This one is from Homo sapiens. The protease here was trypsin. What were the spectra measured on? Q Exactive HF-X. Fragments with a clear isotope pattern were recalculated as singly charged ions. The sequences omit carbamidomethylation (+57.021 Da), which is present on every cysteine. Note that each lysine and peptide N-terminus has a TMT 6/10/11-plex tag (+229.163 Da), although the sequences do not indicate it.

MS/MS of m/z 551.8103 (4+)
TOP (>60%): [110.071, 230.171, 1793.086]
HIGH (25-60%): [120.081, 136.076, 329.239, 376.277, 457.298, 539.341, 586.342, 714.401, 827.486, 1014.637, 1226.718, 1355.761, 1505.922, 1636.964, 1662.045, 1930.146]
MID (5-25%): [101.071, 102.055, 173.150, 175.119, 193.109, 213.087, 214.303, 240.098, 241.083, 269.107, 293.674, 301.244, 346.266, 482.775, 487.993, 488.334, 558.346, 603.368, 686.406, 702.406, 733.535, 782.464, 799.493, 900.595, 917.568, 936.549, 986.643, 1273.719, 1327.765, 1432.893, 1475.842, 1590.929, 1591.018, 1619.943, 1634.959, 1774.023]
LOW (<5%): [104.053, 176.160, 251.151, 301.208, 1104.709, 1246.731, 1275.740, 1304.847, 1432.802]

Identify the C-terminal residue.
K, that is, lysine.

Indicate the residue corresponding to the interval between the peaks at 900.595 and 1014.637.
Here the gap is 114.042, a match for asparagine (N) with its residue mass of 114.043.

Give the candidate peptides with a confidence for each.
ALEKNPDEFYYK
Posterior probability: 0.99

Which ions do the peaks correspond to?
230.17 = whole tag, 1226.72 = b7, 136.08 = immonium Y, 376.28 = y1, 1014.64 = b5, 539.34 = y2, 120.08 = immonium F, 1355.76 = b8, 102.06 = immonium E, 900.60 = b4, 1327.77 = a8, 702.41 = y3, 986.64 = a5, 301.21 = b1